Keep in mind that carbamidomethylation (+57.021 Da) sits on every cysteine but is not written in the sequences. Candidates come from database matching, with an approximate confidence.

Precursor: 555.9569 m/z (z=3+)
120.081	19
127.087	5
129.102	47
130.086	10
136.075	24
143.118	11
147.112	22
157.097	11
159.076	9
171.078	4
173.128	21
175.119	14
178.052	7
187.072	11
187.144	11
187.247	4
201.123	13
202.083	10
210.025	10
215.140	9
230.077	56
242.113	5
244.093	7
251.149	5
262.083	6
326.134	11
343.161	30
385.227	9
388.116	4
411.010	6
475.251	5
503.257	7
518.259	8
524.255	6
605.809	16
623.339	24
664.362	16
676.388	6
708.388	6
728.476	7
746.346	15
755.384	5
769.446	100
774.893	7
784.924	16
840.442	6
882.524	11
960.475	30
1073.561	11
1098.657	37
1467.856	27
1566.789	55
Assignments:
129.102  a2
157.097  b2
175.119  y1
244.093  int GEG
343.161  b4
503.257  y4
605.809  y10++
746.346  y6
755.384  y13++
774.893  y14-H2O++
960.475  y8
1073.561  y9
1566.789  y14
Leading candidate: VGEGIHLTLNENS[Formyl]VR (confidence 85%)
PTMs: formylation on S13 | Monoisotopic mass: 1664.8482 Da | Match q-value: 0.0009 | Order taken from the database: E3-G4, T8-L9, N10-E11, N12-V14

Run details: The sample material stems from Flavobacterium johnsoniae. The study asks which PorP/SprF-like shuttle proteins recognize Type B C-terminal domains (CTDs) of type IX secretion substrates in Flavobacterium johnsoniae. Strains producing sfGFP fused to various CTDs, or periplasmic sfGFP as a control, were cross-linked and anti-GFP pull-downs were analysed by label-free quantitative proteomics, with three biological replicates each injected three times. Peptides were generated by digestion with trypsin. For these measurements the instrument was Q Exactive Plus. Note that fragments of known charge are reported as if singly charged.